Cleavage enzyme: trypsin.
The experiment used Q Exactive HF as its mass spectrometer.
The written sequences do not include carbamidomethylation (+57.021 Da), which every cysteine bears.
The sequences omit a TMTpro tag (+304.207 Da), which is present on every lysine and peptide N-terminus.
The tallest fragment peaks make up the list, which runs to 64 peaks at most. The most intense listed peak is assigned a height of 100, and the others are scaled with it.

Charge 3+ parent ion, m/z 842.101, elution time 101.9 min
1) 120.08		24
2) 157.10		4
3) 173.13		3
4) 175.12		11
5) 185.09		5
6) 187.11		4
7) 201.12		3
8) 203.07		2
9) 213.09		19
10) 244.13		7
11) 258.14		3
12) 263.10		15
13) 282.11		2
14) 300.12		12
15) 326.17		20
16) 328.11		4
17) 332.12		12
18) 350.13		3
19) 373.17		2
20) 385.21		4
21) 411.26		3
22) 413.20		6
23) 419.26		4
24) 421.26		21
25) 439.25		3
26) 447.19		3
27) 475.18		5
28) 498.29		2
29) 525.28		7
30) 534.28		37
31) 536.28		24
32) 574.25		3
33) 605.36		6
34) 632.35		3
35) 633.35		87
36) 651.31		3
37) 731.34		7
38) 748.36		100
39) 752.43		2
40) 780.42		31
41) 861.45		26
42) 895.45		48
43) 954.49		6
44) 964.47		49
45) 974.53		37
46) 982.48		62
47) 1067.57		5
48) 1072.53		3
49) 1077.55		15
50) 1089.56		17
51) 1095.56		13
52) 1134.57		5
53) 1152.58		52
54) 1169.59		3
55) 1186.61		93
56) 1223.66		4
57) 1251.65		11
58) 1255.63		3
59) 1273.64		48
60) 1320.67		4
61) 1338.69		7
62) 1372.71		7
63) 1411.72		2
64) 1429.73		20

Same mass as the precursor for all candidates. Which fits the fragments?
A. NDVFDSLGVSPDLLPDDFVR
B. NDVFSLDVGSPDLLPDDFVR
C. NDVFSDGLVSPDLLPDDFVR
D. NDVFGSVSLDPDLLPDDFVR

A, namely NDVFDSLGVSPDLLPDDFVR.

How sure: 99%
Peak assignments:
mz,ion
120.08,Imm-F
157.10,int GV
173.13,int SL-CO
175.12,y1
185.09,int SP
187.11,int VS
201.12,int SL
203.07,int DS
213.09,int PD
244.13,int GVS
258.14,int SLG
263.10,int FD
282.11,int SPD-H2O
300.12,int SPD
326.17,int PDL
328.11,int PDD
332.12,int FDS-H2O
350.13,int FDS
373.17,int DSLG
413.20,int SPDL
419.26,b1
421.26,y3
439.25,int PDLL
475.18,int PDDF
534.28,b2
536.28,y4
574.25,int PDDFV
605.36,a3
633.35,b3
651.31,y5
731.34,y6-NH3
748.36,y6
752.43,a4
780.42,b4
861.45,y7
895.45,b5
954.49,a6
964.47,b6-H2O
974.53,y8
982.48,b6
1067.57,a7
1072.53,y9-NH3
1077.55,b7-H2O
1089.56,y9
1095.56,b7
1134.57,b8-H2O
1152.58,b8
1169.59,y10-NH3
1186.61,y10
1223.66,a9
1251.65,b9
1255.63,y11-H2O
1273.64,y11
1320.67,b10-H2O
1338.69,b10
1372.71,y12
1411.72,y13-H2O
1429.73,y13